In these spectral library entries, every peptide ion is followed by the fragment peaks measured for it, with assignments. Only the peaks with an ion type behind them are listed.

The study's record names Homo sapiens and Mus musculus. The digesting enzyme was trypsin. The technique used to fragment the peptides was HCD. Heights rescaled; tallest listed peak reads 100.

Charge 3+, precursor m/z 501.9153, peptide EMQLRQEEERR
112.087 13 imm(R-17)
157.108 10 y1-18
166.114 22 y2^2
175.118 60 y1
230.635 22 y3^2
233.095 13 a2
371.134 13 b3-18
393.702 55 b6^2
398.251 47 QLR internal
458.900 25 y10^3
493.251 19 y7-17^2
495.912 100 prec-18^3
549.303 25 y8-18^2
549.797 24 y8-17^2
558.301 10 y8^2
613.815 25 y9-17^2
622.330 20 y9^2
665.311 16 b10^2
786.406 18 b6
1044.471 12 b8
ID confidence: 99%

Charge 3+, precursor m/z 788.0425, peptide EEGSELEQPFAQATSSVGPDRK
120.081 20 imm(F)
129.102 46 y1-18
130.087 17 y1-17
147.113 28 y1
231.098 18 a2
385.135 16 b4-18
572.311 18 y5
722.370 16 y14-17^2
730.875 100 y14^2
785.902 17 y15-18^2
786.396 42 y15-17^2
845.445 16 y8
850.920 17 y16-17^2
859.429 30 y16^2
915.962 49 y17^2
946.484 19 y9
980.490 23 y18^2
1017.512 20 y10
1052.520 33 y20^2
1145.585 18 y11
1216.622 18 y12
1460.750 38 y14
ID confidence: 99%